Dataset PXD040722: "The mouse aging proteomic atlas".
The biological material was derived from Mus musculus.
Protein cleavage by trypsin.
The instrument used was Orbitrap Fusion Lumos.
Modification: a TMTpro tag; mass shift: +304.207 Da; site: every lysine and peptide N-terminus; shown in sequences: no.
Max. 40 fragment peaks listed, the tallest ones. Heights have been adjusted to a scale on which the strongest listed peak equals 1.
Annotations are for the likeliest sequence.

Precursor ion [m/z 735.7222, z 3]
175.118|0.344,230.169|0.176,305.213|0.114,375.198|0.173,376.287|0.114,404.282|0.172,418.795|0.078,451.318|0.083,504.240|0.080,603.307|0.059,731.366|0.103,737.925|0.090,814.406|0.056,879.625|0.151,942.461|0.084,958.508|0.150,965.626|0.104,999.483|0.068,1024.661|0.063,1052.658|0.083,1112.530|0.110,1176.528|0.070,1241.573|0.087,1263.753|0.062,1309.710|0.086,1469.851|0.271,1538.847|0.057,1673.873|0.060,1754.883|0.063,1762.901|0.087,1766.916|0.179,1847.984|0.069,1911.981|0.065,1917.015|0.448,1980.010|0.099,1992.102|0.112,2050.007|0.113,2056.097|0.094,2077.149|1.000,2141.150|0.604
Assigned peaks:
y1 +R: 175.118
y3 +AE: 375.198
y4 +E: 504.240
y5 +V: 603.307
y6 +Q: 731.366
b1 +V: 404.282
b2(2+) +K: 418.795
b3 +E: 965.626
b4 +S: 1052.658
y7-CH4SO: 814.406
y8-CH4SO: 942.461
y10-CH4SO: 1176.528
b6-CH4SO: 1263.753
b8-CH4SO: 1538.847
a1: 376.287
a4: 1024.661
whole tag: 305.213
Top candidate: VKESM[Oxidation]QM[Oxidation]QVEAER
Confidence in the match: 99%
Mods: oxidation on M5 and oxidation on M7 | Theoretical neutral mass: 2204.1426 Da | Mass error: +1.0 ppm | Explained intensity: 30% | Bond coverage: 9 of 12 | Protein match: Stomatin-like protein 2, mitochondrial (Stoml2, Q99JB2) | Residues: 186-198